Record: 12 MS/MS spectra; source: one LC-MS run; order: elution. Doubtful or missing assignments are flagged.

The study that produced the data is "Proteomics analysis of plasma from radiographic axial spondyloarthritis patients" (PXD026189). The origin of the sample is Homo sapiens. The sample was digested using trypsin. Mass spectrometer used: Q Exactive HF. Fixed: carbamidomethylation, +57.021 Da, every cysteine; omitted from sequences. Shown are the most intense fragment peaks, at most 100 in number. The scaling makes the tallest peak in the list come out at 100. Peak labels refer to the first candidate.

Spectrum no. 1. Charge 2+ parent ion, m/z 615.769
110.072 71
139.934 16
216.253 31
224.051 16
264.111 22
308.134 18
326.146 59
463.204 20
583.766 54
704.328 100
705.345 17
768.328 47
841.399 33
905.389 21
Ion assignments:
768.328,y(6)
905.389,y(7) +H
326.146,b(3) +STH
463.204,b(4) +H
841.399,y(7)-CH4SO
308.134,b(3)-H2O
583.766,parent-CH4SO^2
110.072,imm(H)
ID: STHHGPEYM(+15.99)R, probability 55%

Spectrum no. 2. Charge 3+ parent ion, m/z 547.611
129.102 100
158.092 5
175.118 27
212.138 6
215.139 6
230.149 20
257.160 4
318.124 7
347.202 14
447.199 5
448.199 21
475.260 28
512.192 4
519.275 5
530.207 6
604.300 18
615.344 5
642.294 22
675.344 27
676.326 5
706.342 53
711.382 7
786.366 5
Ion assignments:
175.118,y(1) +R
347.202,y(3) +AT
475.260,y(4) +Q
604.300,y(5) +E
675.344,y(6) +A
642.294,y(11)^2
706.342,y(12)^2 +K
230.149,b(2) +TK
615.344,b(5) +KQE
158.092,y(1)-NH3
448.199,y(8)-H2O^2
212.138,b(2)-H2O
257.160,int KQ
ID: TKKQELSEAEQATR + a sodium ion in place of a proton (+21.982 Da) (site open), probability 90%
Protein match: Complement C3 (C3, P01024)

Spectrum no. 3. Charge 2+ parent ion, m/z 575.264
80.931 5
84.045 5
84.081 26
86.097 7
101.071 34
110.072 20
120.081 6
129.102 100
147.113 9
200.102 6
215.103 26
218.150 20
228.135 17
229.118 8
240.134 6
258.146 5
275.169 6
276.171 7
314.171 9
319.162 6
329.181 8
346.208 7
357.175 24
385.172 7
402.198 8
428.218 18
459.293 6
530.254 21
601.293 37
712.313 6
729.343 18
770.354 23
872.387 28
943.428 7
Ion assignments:
147.113,y(1) +K
319.162,y(3) +GD
258.146,b(2) +KE
601.293,b(5) +SQQ
129.102,y(1)-H2O
240.134,b(2)-H2O
84.045,imm(E-H2O)
84.081,imm(K-NH3)
101.071,imm(Q)
ID: KESQQDNGDK picked at isotope +1, probability 70%

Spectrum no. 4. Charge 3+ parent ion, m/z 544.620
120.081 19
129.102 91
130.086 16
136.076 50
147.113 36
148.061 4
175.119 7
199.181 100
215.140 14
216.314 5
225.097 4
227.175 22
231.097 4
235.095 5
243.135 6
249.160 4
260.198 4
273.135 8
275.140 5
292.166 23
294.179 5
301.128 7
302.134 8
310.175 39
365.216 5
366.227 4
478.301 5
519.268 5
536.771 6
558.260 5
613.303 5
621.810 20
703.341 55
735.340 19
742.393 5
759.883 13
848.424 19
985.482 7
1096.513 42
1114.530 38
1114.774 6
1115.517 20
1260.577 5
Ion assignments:
147.113,y(1) +K
310.175,y(2) +Y
742.393,y(5) +RFQ(+0.98)
985.482,y(7) +NE
1114.530,y(8) +E
621.810,y(9)^2 +K
703.341,y(10)^2 +Y
759.883,y(11)^2 +I
227.175,b(2) +II
129.102,y(1)-H2O
130.086,y(1)-NH3
292.166,y(2)-H2O
1096.513,y(8)-H2O
613.303,y(9)-NH3^2
199.181,a(2)
120.081,imm(F)
136.076,imm(Y)
ID: IIYKENERFQ(+0.98)YK, probability 95%
Monoisotopic mass: 1630.8355 Da
Intensity explained: 76%
Bond coverage: 8 of 11
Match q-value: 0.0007
Protein match: Complement factor H (CFH, P08603)

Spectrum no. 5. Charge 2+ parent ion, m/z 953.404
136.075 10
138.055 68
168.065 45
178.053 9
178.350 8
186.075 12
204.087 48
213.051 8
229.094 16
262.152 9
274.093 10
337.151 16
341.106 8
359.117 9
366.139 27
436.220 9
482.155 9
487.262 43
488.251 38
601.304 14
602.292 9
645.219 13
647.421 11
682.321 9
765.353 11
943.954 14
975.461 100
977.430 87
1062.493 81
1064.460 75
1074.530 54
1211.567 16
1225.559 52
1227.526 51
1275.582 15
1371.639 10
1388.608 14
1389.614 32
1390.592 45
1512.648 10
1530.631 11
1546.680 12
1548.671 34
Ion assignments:
262.152,y(2) +SR
487.262,y(4) +PQ
602.292,y(5) +N(+0.98)
765.353,y(6) +Y
977.430,y(8) +PN(+0.98)
1064.460,y(9) +S
1227.526,y(10) +Y
1390.592,y(11) +Y
1548.671,y(13) +GT
229.094,b(2) +NN
1530.631,y(13)-H2O
341.106,b(3)-NH3
136.075,imm(Y)
ID: NNEGTYYSPN(+0.98)YN(+0.98)PQSR, probability 65% / NNEGTYYSPN(+0.98)YNPQ(+0.98)SR, probability 30%
Protein match: Ceruloplasmin (CP, P00450)

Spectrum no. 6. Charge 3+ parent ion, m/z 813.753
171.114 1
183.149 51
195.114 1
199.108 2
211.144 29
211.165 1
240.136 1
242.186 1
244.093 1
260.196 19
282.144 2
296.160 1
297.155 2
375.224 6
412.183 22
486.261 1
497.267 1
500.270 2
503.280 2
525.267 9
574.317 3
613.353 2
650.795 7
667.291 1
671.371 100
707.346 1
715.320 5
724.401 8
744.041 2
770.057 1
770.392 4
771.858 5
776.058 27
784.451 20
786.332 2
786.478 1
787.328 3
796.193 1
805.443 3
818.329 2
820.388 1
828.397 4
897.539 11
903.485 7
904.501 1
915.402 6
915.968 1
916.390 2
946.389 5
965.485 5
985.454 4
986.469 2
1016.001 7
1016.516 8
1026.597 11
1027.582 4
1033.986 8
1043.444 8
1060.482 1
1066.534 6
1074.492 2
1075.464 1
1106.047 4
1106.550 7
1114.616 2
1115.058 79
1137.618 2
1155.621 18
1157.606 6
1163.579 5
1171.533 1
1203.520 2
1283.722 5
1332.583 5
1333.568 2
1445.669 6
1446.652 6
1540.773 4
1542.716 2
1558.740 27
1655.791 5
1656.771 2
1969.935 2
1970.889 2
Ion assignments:
260.196,y(2) +IK
375.224,y(3) +D
503.280,y(4) +Q
574.317,y(5) +A
671.371,y(6) +P
784.451,y(7) +L
897.539,y(8) +L
1026.597,y(9) +E
1155.621,y(10) +E
1283.722,y(11) +K
965.485,y(16)^2
1016.001,y(17)^2 +T
1066.534,y(18)^2 +T
1115.058,y(19)^2 +P
1163.579,y(20)^2 +P
776.058,y(20)^3
211.144,b(2) +LP
707.346,b(12)^2
1542.716,b(13) +E
771.858,b(13)^2
1655.791,b(14) +L
828.397,b(14)^2
242.186,y(2)-H2O
486.261,y(4)-NH3
1137.618,y(10)-H2O
1106.047,y(19)-H2O^2
1106.550,y(19)-NH3^2
183.149,a(2)
171.114,int PT-CO
195.114,int PP
199.108,int PT
244.093,int QD
296.160,int PPT
297.155,int PAQ
412.183,int PAQD
500.270,int KEEL
525.267,int PAQDI
ID: LPPTTTCQ(+0.98)QQKEELLPAQDIK, probability 35% / LPPTTTCQQ(+0.98)QKEELLPAQDIK, probability 35% / LPPTTTCQQQ(+0.98)KEELLPAQDIK, probability 25%
Protein match: Complement factor B (CFB, P00751)

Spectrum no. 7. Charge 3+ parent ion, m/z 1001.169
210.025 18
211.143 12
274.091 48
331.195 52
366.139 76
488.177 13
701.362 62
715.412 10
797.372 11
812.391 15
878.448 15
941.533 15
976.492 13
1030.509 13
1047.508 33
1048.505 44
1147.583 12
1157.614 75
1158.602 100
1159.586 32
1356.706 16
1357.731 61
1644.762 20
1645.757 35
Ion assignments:
1159.586,y(21)^2
211.143,b(2) +PL
ID: PLEDQTVEEGATAVLECEVSRENAKVK, probability 30% / NTAMLGLGSDSEGFSRKSPSAISTGTLVSK picked at isotope +3, probability 15%

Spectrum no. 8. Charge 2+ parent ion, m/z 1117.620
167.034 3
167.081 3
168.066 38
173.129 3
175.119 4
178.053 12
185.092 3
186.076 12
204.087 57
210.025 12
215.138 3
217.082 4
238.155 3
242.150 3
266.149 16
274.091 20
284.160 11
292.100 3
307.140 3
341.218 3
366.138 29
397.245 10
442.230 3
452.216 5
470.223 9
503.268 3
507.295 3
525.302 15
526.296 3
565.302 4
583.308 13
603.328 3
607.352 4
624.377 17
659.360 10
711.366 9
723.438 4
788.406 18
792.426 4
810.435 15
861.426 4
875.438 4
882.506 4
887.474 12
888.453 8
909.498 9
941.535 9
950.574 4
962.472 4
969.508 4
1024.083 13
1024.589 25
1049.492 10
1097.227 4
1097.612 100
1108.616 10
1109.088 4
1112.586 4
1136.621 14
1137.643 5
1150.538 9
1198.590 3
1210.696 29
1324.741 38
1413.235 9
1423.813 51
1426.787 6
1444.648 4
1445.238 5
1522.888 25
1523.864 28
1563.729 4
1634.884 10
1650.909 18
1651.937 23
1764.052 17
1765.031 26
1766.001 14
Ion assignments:
307.140,y(2) +CK
503.268,y(4) +PV
659.360,y(5) +R
788.406,y(6) +E
887.474,y(7) +V
1097.612,y(9) +PI
1210.696,y(10) +L
1324.741,y(11) +N
1423.813,y(12) +V
1522.888,y(13) +V
1650.909,y(14) +Q
1764.052,y(15) +L
882.506,y(15)^2
1024.083,y(18)^2 +PSV
470.223,b(5)
583.308,b(6) +L
711.366,b(7) +Q
810.435,b(8) +V
909.498,b(9) +V
1136.621,b(11) +NL
452.216,b(5)-H2O
565.302,b(6)-H2O
792.426,b(8)-H2O
442.230,a(5)
1108.616,parent-NH3^2
167.081,int PS-H2O
185.092,int PS
242.150,int LQ
266.149,int PSV-H2O
284.160,int PSV
341.218,int VLQ
397.245,int PSVL
525.302,int PSVLQ
1024.589,y(18)^2+i
ID: GQ(+0.98)PSVLQVVNLPIVERPVCK picked at isotope +1, probability 90%
Monoisotopic mass: 2232.2300 Da
Intensity explained: 54%
Bond coverage: 13 of 19
Protein match: Prothrombin (F2, P00734)

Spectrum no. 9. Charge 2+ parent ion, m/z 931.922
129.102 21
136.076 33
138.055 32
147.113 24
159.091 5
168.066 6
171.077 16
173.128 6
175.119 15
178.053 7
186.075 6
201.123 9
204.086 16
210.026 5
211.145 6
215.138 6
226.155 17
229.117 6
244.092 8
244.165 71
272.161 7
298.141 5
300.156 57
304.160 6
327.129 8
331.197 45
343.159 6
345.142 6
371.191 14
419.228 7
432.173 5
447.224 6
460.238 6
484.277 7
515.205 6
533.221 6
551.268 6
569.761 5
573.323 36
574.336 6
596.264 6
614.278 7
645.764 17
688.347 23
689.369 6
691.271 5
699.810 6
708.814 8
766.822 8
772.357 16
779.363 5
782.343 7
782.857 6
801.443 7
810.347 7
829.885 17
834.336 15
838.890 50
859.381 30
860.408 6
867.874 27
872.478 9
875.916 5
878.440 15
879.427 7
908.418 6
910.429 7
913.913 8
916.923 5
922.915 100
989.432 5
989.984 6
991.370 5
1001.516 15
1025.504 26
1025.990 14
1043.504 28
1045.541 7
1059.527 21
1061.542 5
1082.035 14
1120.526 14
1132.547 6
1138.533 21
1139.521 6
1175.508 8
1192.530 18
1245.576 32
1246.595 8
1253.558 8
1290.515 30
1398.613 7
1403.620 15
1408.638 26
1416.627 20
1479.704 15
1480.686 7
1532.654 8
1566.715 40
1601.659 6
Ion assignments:
147.113,y(1) +K
244.165,y(2) +P
331.197,y(3) +S
460.238,y(4) +E
573.323,y(5) +L
688.347,y(6) +D
801.443,y(7) +L
872.478,y(8) +A
1138.533,y(10) +VE(+37.95)
569.761,y(10)^2
1253.558,y(11) +D
1416.627,y(12) +Y
708.814,y(12)^2
782.343,y(13)^2 +F
838.890,y(14)^2 +L
300.156,b(3) +ADL
447.224,b(4) +F
991.370,b(8)
1175.508,b(10) +AL
1290.515,b(11) +D
1403.620,b(12) +L
1532.654,b(13) +E
129.102,y(1)-H2O
226.155,y(2)-H2O
1120.526,y(10)-H2O
1398.613,y(12)-H2O
699.810,y(12)-H2O^2
829.885,y(14)-H2O^2
1601.659,b(14)-H2O
272.161,a(3)
419.228,a(4)
922.915,parent-H2O^2
201.123,int DL-CO
229.117,int DL
136.076,imm(Y)
ID: ADLFYDVEALDLESPK, carrying a calcium ion in place of two protons (+37.947 Da) at an undetermined site, probability 90%
Protein match: Histidine-rich glycoprotein (HRG, P04196)

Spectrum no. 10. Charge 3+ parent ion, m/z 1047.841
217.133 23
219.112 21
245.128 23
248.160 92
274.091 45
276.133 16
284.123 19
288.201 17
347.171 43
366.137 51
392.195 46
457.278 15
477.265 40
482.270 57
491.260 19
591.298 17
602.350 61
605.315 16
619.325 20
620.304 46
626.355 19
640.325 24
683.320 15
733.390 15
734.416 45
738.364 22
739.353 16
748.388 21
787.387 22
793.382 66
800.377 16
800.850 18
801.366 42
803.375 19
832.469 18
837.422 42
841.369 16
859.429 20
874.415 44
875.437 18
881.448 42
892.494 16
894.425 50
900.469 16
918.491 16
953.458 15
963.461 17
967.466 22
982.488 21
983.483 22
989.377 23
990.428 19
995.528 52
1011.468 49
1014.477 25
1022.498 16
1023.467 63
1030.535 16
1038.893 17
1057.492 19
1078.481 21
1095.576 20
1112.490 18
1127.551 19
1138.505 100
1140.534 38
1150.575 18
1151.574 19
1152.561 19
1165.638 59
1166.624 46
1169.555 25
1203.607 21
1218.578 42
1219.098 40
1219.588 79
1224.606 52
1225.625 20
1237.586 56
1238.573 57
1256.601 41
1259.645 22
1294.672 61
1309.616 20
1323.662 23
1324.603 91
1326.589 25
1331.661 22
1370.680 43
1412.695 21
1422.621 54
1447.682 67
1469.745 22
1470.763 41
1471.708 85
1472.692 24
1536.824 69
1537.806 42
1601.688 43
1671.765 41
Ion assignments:
477.265,y(5)
793.382,y(8) +GQM
894.425,y(9) +T
1023.467,y(10) +E
1138.505,y(11) +D
1237.586,y(12) +V
1324.603,y(13) +S
800.850,y(15)^2 +EF
1671.765,y(16) +A
640.325,b(6)
787.387,b(7) +F
900.469,b(8) +L
1370.680,b(12)
1469.745,b(13) +V
1112.490,y(21)-NH3^2
620.304,b(11)-H2O^2
284.123,int PEG
ID: KDPEGLFLQDNIVAEFSVDETGQMSATAK picked at isotope +1, probability 90%
Monoisotopic mass: 3139.5020 Da
Intensity explained: 22%
Bond coverage: 13 of 28
Protein match: Retinol-binding protein 4 (RBP4, P02753)

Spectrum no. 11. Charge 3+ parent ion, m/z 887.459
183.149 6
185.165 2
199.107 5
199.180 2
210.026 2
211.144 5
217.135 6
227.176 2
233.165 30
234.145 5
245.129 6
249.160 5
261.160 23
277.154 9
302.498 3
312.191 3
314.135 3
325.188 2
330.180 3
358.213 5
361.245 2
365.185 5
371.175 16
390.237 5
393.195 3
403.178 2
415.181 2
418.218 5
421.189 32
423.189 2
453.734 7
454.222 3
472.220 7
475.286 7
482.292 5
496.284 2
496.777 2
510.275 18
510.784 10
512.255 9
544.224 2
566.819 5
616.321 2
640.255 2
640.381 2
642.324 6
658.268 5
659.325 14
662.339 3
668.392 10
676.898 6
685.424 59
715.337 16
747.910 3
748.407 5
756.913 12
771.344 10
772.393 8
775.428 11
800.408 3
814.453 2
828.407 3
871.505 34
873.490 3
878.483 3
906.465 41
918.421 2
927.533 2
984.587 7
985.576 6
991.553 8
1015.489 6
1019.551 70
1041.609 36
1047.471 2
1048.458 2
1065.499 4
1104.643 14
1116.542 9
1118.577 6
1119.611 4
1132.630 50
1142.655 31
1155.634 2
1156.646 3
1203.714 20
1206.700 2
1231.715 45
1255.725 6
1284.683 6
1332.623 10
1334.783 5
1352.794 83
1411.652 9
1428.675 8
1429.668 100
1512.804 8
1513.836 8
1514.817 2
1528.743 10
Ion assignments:
234.145,y(2) +SK
365.185,y(3) +M
512.255,y(4) +F
659.325,y(5) +F
772.393,y(6) +I
1015.489,y(8) +Q(+0.98)N
1116.542,y(9) +T
1332.623,y(11) +TD
1429.668,y(12) +P
715.337,y(12)^2
1528.743,y(13) +V
418.218,b(3) +FNR
662.339,b(5) +PF
775.428,b(6) +L
906.465,b(7) +M
453.734,b(7)^2
1019.551,b(8) +I
510.275,b(8)^2
1132.630,b(9) +I
566.819,b(9)^2
1231.715,b(10) +V
1411.652,y(12)-H2O
991.553,a(8)
1104.643,a(9)
1203.714,a(10)
199.107,int PT
199.180,int II-CO
217.135,int PF-CO
227.176,int II
233.165,int FL-CO
245.129,int PF
261.160,int FL
314.135,int PTD
358.213,int PFL
415.181,int PTDT
544.224,int PTDTQ(+0.98)
658.268,int PTDTQ(+0.98)N
ID: FNRPFLMIIVPTDTQ(+0.98)NIFFMSK, probability 60% / FNRPFLMIIVPTDTQN(+0.98)IFFMSK, probability 40%
Protein match: Alpha-1-antichymotrypsin (SERPINA3, P01011)

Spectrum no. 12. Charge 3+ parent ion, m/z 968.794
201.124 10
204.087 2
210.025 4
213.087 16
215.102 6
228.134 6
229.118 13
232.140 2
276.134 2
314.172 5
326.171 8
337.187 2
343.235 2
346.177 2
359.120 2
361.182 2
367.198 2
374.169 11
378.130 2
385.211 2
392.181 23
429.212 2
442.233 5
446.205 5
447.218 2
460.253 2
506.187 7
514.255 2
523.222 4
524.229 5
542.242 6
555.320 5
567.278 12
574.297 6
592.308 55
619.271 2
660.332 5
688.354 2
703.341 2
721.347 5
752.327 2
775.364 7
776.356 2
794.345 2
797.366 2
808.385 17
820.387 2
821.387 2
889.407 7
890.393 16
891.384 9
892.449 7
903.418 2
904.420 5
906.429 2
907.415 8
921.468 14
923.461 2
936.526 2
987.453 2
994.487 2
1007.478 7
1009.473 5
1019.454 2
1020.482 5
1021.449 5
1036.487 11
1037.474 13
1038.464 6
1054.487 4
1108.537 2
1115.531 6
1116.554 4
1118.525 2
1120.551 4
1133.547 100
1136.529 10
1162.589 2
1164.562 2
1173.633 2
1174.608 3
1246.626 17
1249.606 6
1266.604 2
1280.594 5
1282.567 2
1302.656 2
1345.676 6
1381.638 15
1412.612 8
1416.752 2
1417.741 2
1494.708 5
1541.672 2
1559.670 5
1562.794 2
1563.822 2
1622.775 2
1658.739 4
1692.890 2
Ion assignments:
337.187,y(2) +W(+3.99)K
592.308,y(5) +PGT
721.347,y(6) +E
361.182,y(6)^2
808.385,y(7) +S
921.468,y(8) +I
1036.487,y(9) +D
1133.547,y(10) +P
567.278,y(10)^2
1246.626,y(11) +I
229.118,b(2) +EV
392.181,b(3) +Y
523.222,b(4) +M
794.345,b(7) +PSS
907.415,b(8) +I
1054.487,b(9) +F
1412.612,b(12) +QDD
1559.670,b(13) +F
1658.739,b(14) +V
574.297,y(5)-H2O
703.341,y(6)-H2O
1019.454,y(9)-NH3
1115.531,y(10)-H2O
374.169,b(3)-H2O
889.407,b(8)-H2O
1541.672,b(13)-H2O
201.124,a(2)
213.087,int PD
276.134,int FQ
326.171,int IPD
359.120,int QDD
378.130,int DDF
385.211,int PSSI
446.205,int PGTW(+3.99)
506.187,int FQDD
542.242,int PDISE
660.332,int PSSIFQ
ID: EVYMPSSIFQDDFVIPDISEPGTW(+3.99)K, probability 90%
Monoisotopic mass: 2903.3575 Da
Intensity explained: 63%
Bond coverage: 16 of 24
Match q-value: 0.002